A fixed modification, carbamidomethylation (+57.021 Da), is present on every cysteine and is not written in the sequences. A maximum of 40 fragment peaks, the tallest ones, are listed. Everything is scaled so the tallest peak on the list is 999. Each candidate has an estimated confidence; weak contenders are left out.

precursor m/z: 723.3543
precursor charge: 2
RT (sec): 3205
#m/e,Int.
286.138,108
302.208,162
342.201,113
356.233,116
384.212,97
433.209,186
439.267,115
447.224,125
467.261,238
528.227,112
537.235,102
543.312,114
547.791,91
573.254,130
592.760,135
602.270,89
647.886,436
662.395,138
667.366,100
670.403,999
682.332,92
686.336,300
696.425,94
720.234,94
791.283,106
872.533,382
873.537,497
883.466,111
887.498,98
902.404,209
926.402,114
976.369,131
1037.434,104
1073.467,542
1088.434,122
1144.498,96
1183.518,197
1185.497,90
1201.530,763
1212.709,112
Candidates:
#1 LLQTDDEEEAGLL [0.75]
Neutral mass: 1444.694 Da
Assigned peaks: y3 at 302.21, b6 at 686.34, b9 at 1073.47, b10 at 1144.50, b11 at 1201.53, b8-H2O at 926.40, b11-H2O at 1183.52

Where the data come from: The biological source of the sample is Homo sapiens. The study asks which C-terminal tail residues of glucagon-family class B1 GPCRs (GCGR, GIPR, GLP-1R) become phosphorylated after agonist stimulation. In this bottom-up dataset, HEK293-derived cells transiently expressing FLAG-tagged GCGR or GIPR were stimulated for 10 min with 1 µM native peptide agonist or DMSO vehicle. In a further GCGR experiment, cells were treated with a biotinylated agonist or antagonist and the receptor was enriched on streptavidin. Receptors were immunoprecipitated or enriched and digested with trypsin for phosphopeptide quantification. Sample conditions: strain: FreeStyle 293-F; material: cells; treatment: glucagon (1-29); dose: 1 µM; time: 10 min. Digestion was done with trypsin.